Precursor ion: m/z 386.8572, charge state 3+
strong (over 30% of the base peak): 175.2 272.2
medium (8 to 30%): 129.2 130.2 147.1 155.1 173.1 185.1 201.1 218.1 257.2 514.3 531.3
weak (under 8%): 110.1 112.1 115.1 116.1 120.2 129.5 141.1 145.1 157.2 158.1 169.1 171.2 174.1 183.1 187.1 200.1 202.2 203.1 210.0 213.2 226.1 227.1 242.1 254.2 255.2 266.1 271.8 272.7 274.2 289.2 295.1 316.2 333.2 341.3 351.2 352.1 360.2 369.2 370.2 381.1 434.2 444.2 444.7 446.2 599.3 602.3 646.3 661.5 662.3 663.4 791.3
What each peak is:
m/z 129.2: y1-H2O
m/z 147.1: y1
m/z 173.1: a2
m/z 183.1: b2-H2O
m/z 185.1: b4(2+)
m/z 200.1: y2-H2O
m/z 201.1: b2
m/z 218.1: y2
m/z 254.2: b3-H2O
m/z 272.2: b3
m/z 289.2: y3
m/z 351.2: b4-H2O
m/z 369.2: b4
Rank 1: AEAPKEDEAAK
How sure: 99%
Alternatives: none
Bond coverage: 6 of 10
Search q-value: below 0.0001
Protein: Elongation factor 1-beta (AB1Y20_000683, A0AB34K8Q3)
Organism: Prymnesium parvum
Precursor neutral mass: 1157.550 Da
Residues whose order the peaks leave open: A1-E2, K5-E8

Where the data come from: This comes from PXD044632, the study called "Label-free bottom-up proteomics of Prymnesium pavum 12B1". The sample was obtained from Prymnesium parvum. Experimental condition: strain: 12B1; material: lyophilized cell pellet; extract: tryptic peptides (urea/SDS lysate). Proteins were subjected to digestion with trypsin. MS/MS on Orbitrap Fusion, fragmentation by HCD. Fragment tolerance: 0.5 m/z.